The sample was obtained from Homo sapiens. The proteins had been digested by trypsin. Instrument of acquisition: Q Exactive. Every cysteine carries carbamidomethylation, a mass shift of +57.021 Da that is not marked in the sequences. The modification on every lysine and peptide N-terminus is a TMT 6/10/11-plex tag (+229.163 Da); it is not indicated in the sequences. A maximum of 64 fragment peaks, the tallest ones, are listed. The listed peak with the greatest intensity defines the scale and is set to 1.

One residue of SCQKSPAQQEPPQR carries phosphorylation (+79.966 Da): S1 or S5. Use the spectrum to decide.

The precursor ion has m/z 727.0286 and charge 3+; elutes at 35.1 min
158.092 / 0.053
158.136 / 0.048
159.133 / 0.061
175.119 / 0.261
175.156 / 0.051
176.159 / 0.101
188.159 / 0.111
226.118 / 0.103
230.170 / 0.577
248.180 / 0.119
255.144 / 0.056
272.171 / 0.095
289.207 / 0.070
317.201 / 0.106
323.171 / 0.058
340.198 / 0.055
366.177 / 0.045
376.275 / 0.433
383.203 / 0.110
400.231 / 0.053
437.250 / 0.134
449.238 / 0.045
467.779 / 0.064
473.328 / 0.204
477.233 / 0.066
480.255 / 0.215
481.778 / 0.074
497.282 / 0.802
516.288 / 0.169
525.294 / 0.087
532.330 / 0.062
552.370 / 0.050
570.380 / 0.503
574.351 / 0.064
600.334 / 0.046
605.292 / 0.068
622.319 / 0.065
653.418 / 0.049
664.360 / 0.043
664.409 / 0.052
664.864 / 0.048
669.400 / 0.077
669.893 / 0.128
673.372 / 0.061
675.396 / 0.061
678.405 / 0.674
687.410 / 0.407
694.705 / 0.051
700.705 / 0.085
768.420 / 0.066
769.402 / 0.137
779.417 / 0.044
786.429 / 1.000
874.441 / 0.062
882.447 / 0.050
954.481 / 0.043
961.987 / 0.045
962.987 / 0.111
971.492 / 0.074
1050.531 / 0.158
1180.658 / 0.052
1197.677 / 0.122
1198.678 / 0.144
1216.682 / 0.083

S5 is the site: SCQKS(ph)PAQQEPPQR. With the modification on S5 there is a fit to b1 at 317.201, b2 at 477.233 and b4 2+ at 481.778; with it on S1 there is not.

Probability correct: 0.98
Annotation: 158.092 (y1-NH3), 175.119 (y1), 230.170 (tag ion), 289.207 (a1), 317.201 (b1), 323.171 (internal-PPQ), 383.203 (y3-NH3), 400.231 (y3), 449.238 (a2), 477.233 (b2), 480.255 (y4-NH3), 481.778 (b4 2+), 497.282 (y4), 516.288 (b5-H3PO4 2+), 600.334 (b7-H3PO4 2+), 605.292 (b3), 622.319 (internal-KS(ph)P), 664.360 (b8-H3PO4 2+), 664.864 (b8-H3PO4 2+ isotope), 882.447 (y7), 1050.531 (y9)